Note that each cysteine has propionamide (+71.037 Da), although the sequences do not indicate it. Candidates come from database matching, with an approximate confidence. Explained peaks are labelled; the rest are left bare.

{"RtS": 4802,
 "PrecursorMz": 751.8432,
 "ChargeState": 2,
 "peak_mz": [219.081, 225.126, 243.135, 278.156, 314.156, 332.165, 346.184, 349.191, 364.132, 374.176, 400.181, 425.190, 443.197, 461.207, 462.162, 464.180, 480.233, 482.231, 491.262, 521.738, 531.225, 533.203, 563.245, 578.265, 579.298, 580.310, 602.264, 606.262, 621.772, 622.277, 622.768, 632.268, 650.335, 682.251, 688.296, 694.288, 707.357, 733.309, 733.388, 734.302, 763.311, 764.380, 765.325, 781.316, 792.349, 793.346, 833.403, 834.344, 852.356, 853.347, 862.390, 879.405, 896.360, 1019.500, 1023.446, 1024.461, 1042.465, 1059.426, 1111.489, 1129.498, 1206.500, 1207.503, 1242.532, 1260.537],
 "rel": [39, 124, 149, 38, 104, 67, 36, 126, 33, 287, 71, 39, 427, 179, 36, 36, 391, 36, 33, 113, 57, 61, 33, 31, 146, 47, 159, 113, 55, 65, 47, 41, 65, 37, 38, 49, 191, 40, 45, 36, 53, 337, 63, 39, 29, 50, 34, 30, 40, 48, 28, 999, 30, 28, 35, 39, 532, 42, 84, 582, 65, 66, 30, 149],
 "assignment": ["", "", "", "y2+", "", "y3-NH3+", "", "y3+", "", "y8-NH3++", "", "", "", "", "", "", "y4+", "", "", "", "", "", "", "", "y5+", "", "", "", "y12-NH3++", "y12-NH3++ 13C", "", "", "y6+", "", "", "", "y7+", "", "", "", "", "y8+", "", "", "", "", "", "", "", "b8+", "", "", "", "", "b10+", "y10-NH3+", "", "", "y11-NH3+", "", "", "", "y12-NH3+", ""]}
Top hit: [+43.0058]-SIMSYNGGAVMAMK
How sure: very likely, 85%
Formula: C62H103N17O20S3 | Monoisotopic mass: 1501.6727 Da | Matched intensity: 28% | Protein match: Proteasome subunit beta type-3 (PSMB3, P49720) | Species: Homo sapiens | Neutral mass: 1501.672 Da | Residues the ladder does not order: S1-N6, M13-K14

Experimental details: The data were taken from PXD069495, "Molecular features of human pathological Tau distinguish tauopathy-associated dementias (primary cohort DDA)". The sample originates from Homo sapiens. Proteolytic enzyme: trypsin. The peptides were measured on timsTOF Pro.